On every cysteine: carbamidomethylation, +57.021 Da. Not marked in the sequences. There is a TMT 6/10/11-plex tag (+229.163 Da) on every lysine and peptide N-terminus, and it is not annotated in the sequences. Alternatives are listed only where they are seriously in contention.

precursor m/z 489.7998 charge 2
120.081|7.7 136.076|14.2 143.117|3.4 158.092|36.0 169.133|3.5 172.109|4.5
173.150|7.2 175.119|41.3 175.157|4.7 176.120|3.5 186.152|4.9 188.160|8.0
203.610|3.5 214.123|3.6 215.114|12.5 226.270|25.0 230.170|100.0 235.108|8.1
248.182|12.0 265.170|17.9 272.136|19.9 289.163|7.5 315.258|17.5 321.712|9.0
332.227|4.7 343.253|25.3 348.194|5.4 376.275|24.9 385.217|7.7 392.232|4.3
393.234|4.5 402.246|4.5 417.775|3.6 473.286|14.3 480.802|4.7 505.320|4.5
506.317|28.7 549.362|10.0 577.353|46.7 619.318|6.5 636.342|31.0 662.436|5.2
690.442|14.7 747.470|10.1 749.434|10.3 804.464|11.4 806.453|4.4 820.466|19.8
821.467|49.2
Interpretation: LYAIGGR (0.50) or IYALGGR (0.50)
These differ only by I and L, which have the same mass.
Observed mass: 977.585 Da
Explained peaks, assuming the first: 136.076 = Y immonium | 158.092 = y1-17 | 175.119 = y1 | 176.120 = y1 iso1 | 215.114 = y2-17 | 230.170 = cleaved tag | 235.108 = internal-YA | 272.136 = y3-17 | 289.163 = y3 | 315.258 = a1 | 343.253 = b1 | 348.194 = internal-YAI | 385.217 = y4-17 | 402.246 = y4 | 473.286 = y5 | 480.802 = parent-18^2 | 506.317 = b2 | 549.362 = a3 | 577.353 = b3 | 619.318 = y6-17 | 636.342 = y6 | 690.442 = b4 | 747.470 = b5

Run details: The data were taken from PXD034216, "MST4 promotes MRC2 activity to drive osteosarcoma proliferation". Species: Homo sapiens. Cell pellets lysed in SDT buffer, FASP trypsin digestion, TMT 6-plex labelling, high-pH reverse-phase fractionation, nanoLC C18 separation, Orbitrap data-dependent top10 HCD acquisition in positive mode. Sample details: strain: SaOS-2; material: osteosarcoma cells; tmt mix: MST4 overexpression and empty vector control, three replicates each. The peptides come from proteins digested with trypsin. Instrument: Orbitrap Fusion; fragmentation: HCD.